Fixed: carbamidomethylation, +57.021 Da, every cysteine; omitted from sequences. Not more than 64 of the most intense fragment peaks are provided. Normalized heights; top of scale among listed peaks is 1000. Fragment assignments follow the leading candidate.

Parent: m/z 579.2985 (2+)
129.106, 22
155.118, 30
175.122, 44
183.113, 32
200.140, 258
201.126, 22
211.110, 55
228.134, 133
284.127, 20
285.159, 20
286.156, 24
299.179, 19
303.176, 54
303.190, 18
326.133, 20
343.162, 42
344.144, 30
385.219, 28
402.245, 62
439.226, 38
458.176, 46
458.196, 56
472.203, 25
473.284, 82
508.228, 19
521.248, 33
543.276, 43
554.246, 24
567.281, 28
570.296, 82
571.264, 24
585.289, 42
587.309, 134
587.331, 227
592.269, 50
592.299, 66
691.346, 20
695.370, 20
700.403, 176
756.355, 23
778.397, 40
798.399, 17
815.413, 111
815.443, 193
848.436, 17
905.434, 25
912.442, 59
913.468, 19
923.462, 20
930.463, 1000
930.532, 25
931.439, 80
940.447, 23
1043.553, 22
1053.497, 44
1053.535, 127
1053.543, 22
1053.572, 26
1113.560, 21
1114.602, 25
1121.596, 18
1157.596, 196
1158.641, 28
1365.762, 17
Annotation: y(1) +R at 175.122, y(2) +Q at 303.176, y(3) +V at 402.245, y(4) +A at 473.284, y(5) +N at 587.331, y(6) +I at 700.403, y(7) +D at 815.443, y(8) +D at 930.463, y(9) +L at 1043.553, b(2) +NL at 228.134, b(3) +D at 343.162, b(4) +D at 458.196, b(5) +I at 571.264, b(7) +NA at 756.355, y(2)-NH3 at 286.156, y(3)-NH3 at 385.219, y(7)-NH3 at 798.399, y(8)-H2O at 912.442, b(2)-NH3 at 211.110, b(3)-NH3 at 326.133, b(5)-NH3 at 554.246, a(2) at 200.140, a(5) at 543.276, prec-H2O 2+ at 570.296, prec at 1157.596, int. NAV at 285.159, int. LDD at 344.144
Match: NLDDINAVQR, probability 99%
Modified residues: none | Precursor mass error: -1.0 ppm | Intensity explained: 69% | Bonds covered: 9 of 9 | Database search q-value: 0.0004

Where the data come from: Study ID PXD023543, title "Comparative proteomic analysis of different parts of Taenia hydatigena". Sampled organism(s): Taenia hydatigena. Cleavage enzyme: trypsin. The measurements were made on TripleTOF 5600.